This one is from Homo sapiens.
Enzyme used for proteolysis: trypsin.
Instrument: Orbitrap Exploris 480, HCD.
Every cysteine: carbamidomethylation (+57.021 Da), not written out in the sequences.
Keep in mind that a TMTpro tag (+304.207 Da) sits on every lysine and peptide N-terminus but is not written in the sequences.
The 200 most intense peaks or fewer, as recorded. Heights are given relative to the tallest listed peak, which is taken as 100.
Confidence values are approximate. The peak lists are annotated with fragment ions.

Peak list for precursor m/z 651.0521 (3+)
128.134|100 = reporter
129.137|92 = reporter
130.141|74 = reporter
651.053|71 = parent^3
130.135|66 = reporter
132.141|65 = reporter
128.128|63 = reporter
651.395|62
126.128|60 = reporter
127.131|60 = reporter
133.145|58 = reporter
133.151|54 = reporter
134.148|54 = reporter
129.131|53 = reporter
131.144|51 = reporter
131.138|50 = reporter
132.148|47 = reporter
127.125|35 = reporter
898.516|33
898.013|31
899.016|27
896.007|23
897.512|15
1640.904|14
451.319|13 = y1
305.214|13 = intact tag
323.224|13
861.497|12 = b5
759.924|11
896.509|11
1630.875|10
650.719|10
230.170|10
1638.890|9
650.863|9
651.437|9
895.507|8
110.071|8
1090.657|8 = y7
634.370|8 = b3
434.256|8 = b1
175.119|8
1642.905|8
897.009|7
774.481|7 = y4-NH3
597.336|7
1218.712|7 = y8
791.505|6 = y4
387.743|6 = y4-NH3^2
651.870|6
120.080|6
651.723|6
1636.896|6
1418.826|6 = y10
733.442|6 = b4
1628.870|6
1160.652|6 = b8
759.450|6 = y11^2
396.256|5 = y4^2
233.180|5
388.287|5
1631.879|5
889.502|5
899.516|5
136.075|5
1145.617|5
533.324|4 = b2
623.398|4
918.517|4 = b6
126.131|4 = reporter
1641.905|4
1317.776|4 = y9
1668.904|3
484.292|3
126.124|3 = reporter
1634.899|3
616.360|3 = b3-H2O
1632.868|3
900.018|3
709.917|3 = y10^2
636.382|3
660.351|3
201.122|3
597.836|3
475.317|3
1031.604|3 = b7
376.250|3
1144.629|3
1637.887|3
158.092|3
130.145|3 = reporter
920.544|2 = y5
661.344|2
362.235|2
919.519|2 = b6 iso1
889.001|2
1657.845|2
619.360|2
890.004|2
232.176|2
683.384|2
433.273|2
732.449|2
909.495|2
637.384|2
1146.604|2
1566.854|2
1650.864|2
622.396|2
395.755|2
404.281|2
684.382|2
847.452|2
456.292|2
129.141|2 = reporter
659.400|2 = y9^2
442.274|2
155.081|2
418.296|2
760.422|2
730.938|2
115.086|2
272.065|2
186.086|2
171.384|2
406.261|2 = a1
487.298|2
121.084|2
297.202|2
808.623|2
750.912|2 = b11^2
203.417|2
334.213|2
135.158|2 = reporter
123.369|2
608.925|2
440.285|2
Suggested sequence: EVTVQGLEPSRK - 99%
Elemental formula: C73[13C]14H149N19[15N]4O26; Monoisotopic mass: 1950.1395 Da; Precursor mass error: -2.6 ppm; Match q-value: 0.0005; Observed mass: 1950.134 Da